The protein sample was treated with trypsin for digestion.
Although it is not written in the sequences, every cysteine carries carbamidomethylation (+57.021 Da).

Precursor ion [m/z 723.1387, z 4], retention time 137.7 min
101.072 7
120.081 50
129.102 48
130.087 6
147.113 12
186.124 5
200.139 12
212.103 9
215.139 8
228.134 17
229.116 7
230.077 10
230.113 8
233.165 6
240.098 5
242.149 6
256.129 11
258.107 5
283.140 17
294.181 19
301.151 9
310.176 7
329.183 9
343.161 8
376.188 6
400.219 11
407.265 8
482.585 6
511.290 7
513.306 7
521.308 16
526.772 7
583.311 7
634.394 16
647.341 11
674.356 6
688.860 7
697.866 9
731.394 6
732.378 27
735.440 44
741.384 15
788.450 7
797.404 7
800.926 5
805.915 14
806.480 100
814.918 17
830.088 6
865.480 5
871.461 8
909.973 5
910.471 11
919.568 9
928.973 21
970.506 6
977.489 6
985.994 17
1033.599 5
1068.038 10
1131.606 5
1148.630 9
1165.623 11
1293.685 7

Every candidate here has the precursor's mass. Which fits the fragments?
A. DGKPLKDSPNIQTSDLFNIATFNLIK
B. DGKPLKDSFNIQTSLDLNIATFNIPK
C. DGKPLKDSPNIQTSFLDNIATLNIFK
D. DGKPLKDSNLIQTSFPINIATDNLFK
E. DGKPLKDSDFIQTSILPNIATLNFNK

C, DGKPLKDSPNIQTSFLDNIATLNIFK. In terms of matched b and y ions, the counts are 17 for A, 3 for B, 23 for C, 8 for D and 5 for E.

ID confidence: 99%
Peak labels: {"101.07": "Q immonium", "120.08": "F immonium", "129.10": "y1-H2O", "130.09": "y1-NH3", "147.11": "y1", "186.12": "int. GK", "200.14": "int. NI-CO", "212.10": "int. PN", "215.14": "int. TL", "228.13": "int. NI", "229.12": "int. LD", "230.08": "int. DN", "230.11": "int. QT", "242.15": "int. IQ", "283.14": "b3-H2O", "294.18": "y2", "301.15": "b3", "329.18": "int. TLN", "343.16": "int. LDN", "376.19": "int. FLD", "400.22": "int. NIAT", "407.27": "y3", "511.29": "b5", "521.31": "y4", "526.77": "b10++", "583.31": "b11++", "634.39": "y5", "647.34": "b12++", "688.86": "b13-H2O++", "697.87": "b13++", "732.38": "b14-H2O++", "735.44": "y6", "741.38": "b14++", "805.92": "b15-H2O++", "806.48": "y7", "814.92": "b15++", "871.46": "b16++", "919.57": "y8", "928.97": "b17++", "977.49": "b18-NH3++", "985.99": "b18++", "1033.60": "y9", "1131.61": "y10-NH3", "1148.63": "y10", "1165.62": "b11", "1293.69": "b12"}